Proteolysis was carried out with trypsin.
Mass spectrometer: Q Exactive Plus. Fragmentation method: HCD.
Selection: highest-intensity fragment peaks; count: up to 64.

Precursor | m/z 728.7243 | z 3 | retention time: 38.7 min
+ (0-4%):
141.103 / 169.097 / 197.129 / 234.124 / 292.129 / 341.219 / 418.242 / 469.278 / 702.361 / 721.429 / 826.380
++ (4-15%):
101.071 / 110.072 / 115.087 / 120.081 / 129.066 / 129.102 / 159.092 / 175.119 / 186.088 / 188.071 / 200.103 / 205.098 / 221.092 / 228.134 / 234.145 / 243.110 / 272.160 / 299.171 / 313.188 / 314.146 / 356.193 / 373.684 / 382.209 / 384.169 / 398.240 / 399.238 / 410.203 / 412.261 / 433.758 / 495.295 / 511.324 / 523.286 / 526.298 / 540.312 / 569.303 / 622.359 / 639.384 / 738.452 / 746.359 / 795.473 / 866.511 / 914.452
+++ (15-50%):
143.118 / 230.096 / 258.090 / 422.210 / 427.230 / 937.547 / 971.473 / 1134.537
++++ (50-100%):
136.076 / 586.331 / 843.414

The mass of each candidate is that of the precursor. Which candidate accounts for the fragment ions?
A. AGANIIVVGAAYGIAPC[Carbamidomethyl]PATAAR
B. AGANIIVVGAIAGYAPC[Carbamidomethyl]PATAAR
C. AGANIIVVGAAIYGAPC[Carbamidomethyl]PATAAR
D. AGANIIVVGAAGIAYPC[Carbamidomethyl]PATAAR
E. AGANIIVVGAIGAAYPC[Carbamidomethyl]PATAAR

C

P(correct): 99%
Fragment annotation: 101.07 = a2; 129.07 = b2; 136.08 = imm Y; 141.10 = int AP-CO; 169.10 = int AP; 175.12 = y1; 186.09 = int AN; 200.10 = b3; 221.09 = int YG; 228.13 = int NI; 230.10 = int PC[Carbamidomethyl]-CO; 243.11 = int GAN; 258.09 = int PC[Carbamidomethyl]; 292.13 = int YGA; 299.17 = int ANI; 313.19 = int GAAI; 314.15 = b4; 341.22 = int NII; 356.19 = int GANI; 373.68 = y7^2; 399.24 = a5; 410.20 = b5-NH3; 418.24 = y4; 422.21 = y8^2; 427.23 = b5; 523.29 = b6-NH3; 540.31 = b6; 569.30 = y6-NH3; 586.33 = y6; 622.36 = b7-NH3; 639.38 = b7; 721.43 = b8-NH3; 738.45 = b8; 746.36 = y7; 795.47 = b9; 826.38 = y8-NH3; 843.41 = y8; 866.51 = b10; 914.45 = y9; 937.55 = b11; 971.47 = y10; 1134.54 = y11